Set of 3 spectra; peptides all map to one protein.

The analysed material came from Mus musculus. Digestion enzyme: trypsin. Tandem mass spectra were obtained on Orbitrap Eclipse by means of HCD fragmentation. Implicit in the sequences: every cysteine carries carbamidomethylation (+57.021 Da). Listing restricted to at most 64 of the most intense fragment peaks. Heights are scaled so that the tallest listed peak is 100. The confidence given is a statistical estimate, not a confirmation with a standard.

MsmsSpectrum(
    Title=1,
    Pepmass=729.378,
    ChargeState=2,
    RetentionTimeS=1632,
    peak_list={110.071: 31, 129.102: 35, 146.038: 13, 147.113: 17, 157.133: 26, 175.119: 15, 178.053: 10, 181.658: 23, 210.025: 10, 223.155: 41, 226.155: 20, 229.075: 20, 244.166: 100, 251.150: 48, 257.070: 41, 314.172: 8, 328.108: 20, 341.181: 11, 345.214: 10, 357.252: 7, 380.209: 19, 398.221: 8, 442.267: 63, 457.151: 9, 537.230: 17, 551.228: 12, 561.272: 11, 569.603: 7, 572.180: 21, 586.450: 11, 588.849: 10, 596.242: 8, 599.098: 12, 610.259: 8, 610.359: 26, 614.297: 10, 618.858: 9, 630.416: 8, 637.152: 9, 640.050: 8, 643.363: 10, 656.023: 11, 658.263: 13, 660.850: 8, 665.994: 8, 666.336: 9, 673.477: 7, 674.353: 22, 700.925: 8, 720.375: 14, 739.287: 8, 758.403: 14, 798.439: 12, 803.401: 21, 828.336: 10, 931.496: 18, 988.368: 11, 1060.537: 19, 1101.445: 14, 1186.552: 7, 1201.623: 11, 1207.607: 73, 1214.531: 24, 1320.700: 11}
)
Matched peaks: 175.119 is y_1 +R, 561.272 is y_5, 674.353 is y_6 +L, 803.401 is y_7 +E, 931.496 is y_8 +K, 1060.537 is y_9 +E, 1207.607 is y_10 +F, 1320.700 is y_11 +L, 660.850 is y_11^2, 251.150 is b_2 +HL, 398.221 is b_3 +F, 380.209 is b_3-H2O, 223.155 is a_2, 720.375 is precursor-H2O^2, 110.071 is H immonium
Leading candidate: HLFEKELSGQNR
Probability: 99%

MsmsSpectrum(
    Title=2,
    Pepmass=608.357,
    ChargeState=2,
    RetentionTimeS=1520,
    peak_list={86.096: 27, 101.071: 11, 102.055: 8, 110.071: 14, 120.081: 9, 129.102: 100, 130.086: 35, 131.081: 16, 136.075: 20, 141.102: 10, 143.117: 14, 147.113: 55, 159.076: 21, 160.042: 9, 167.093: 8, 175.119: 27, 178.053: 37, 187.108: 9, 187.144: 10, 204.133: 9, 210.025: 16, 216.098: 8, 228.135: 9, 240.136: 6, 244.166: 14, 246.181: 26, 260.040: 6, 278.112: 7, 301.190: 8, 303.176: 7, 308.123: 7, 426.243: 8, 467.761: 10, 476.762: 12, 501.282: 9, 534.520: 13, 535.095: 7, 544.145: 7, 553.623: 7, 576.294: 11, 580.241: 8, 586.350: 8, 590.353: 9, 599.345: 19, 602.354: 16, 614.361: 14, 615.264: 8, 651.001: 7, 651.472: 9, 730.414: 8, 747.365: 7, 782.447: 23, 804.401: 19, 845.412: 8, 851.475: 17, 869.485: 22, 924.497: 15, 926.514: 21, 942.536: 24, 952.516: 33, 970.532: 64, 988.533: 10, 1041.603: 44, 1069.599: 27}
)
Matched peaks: 147.113 is y_1 +K, 246.181 is y_2 +V, 602.354 is y_6, 159.076 is b_2 +SA, 501.282 is b_5 +SVR, 614.361 is b_6 +L, 782.447 is b_8 +PA, 869.485 is b_9 +S, 970.532 is b_10 +T, 1069.599 is b_11 +V, 129.102 is y_1-H2O, 130.086 is y_1-NH3, 851.475 is b_9-H2O, 426.243 is b_9-H2O^2, 952.516 is b_10-H2O, 476.762 is b_10-H2O^2, 131.081 is a_2, 942.536 is a_10, 1041.603 is a_11, 599.345 is precursor-H2O^2, 187.108 is int. SV, 86.096 is L/I immonium
Leading candidate: SASVRLPASTVK
Probability: 99%

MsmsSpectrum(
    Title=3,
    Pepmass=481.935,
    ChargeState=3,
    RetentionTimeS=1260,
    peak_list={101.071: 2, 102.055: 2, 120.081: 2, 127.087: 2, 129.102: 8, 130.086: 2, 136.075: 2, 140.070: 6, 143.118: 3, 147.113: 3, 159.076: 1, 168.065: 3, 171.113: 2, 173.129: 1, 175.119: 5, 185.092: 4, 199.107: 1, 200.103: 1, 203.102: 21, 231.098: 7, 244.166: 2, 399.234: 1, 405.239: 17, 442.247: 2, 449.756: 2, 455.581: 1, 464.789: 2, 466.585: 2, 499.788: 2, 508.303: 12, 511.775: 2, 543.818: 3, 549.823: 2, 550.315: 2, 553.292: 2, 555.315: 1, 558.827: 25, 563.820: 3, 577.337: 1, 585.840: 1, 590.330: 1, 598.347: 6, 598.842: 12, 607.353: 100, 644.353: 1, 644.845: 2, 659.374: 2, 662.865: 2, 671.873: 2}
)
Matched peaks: 175.119 is y_1 +R, 464.789 is y_7^2, 508.303 is y_8^2 +S, 558.827 is y_9^2 +T, 607.353 is y_10^2 +P, 405.239 is y_10^3, 671.873 is y_11^2 +E, 231.098 is b_2 +TE, 499.788 is y_8-NH3^2, 549.823 is y_9-H2O^2, 550.315 is y_9-NH3^2, 598.347 is y_10-H2O^2, 598.842 is y_10-NH3^2, 662.865 is y_11-H2O^2, 203.102 is a_2, 171.113 is int. PT-CO, 199.107 is int. PT, 102.055 is E immonium
Leading candidate: TEPTSIRKENLR
Probability: 99%

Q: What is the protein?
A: Ladinin-1 (Lad1, P57016).

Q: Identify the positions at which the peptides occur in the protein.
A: SASVRLPASTVK (403-414), HLFEKELSGQNR (454-465), TEPTSIRKENLR (466-477).

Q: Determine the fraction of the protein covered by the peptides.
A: 36 of its 528 residues (7%).